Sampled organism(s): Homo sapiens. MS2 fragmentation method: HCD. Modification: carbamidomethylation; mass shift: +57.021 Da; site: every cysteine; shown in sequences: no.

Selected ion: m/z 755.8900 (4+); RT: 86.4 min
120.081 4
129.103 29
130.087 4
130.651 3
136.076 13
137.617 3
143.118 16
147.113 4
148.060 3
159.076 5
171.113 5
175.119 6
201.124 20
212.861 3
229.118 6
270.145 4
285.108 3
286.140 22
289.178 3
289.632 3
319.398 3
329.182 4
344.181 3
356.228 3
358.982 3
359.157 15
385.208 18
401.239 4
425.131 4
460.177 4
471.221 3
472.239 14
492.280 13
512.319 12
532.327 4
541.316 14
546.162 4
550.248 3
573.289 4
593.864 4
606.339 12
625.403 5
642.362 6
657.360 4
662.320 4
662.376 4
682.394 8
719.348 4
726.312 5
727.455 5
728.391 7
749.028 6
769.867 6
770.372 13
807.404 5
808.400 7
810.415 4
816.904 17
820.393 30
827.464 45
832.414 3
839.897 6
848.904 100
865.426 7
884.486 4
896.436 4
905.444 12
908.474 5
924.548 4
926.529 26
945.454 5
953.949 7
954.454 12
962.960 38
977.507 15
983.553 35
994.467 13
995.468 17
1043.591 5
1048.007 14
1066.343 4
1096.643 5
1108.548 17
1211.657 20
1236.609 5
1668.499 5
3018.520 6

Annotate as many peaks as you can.
- 129.103: y1-H2O
- 130.087: y1-NH3
- 143.118: int. AV-CO
- 147.113: y1
- 159.076: b2
- 171.113: int. AV
- 201.124: y2-NH3
- 229.118: int. ID
- 286.140: int. GID
- 329.182: b7++
- 356.228: int. KGAV
- 359.157: b4
- 385.208: int. VGID
- 472.239: b5
- 492.280: b11++
- 606.339: b13++
- 642.362: y6-H2O
- 657.360: b7
- 662.320: y12++
- 719.348: y13++
- 728.391: b8
- 769.867: y14++
- 807.404: y7
- 816.904: y16-CH4SO++
- 820.393: y15++
- 827.464: b9
- 839.897: y16-H2O++
- 848.904: y16++
- 896.436: y17-H2O++
- 905.444: y17++
- 926.529: b10
- 953.949: y18-H2O++
- 954.454: y18-NH3++
- 962.960: y18++
- 977.507: y9
- 983.553: b11
- 1048.007: y20++
- 1096.643: b12
- 1211.657: b13
- 1236.609: y11

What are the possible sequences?
ASEAIKGAVVGIDLGTTNSCVAVM(ox)EGKQAK
Confidence in the match: 99%

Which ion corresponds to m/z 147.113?
m/z 147.113 is y1: the last residue (K), charge 1+.

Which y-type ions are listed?
y1, y7, y9, y11, y12, y13, y14, y15, y16, y17, y18 and y20.